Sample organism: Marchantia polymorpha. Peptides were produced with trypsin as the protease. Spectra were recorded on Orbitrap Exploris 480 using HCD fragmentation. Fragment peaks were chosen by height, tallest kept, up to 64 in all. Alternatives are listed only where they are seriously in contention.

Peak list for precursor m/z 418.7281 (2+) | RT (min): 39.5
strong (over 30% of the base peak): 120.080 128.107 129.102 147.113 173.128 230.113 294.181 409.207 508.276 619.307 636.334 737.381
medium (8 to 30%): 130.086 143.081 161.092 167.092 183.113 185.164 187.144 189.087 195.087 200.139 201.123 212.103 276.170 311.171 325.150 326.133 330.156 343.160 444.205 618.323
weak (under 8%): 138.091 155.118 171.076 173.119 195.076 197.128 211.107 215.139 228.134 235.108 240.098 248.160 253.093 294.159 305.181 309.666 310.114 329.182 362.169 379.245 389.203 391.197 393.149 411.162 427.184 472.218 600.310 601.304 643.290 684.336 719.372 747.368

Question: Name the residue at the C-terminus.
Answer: Lysine [K].

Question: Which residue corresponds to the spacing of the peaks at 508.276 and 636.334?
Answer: A difference of 128.058 is observed; it matches glutamine (Q), residue mass 128.059.

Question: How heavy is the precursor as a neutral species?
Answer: 835.442 Da; that is (m/z − 1.00728) times 2.

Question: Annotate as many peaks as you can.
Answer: 147.11 y1 +K | 294.18 y2 +F | 409.21 y3 +D | 508.28 y4 +V | 636.33 y5 +Q | 737.38 y6 +T | 201.12 b2 +VT | 329.18 b3 +Q | 129.10 y1-H2O | 130.09 y1-NH3 | 276.17 y2-H2O | 391.20 y3-H2O | 618.32 y5-H2O | 619.31 y5-NH3 | 309.67 y5-H2O 2+ | 719.37 y6-H2O | 183.11 b2-H2O | 311.17 b3-H2O | 173.13 a2 | 200.14 int. QV-CO | 212.10 int. TQ-H2O | 228.13 int. QV | 230.11 int. TQ | 343.16 int. QVD | 362.17 int. VDF | 444.21 int. TQVD | 120.08 immonium F

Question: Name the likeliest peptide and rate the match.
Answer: VTQVDFK - 99%

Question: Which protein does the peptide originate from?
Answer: AAA+ ATPase domain-containing protein (AXG93_1952s1040, A0A176WL91), residues 418 to 424.

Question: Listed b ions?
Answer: b2 and b3.

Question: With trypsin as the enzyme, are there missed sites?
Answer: The peptide contains none.

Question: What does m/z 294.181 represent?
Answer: m/z 294.181 = y2; the last 2 residues (FK), charge 1+.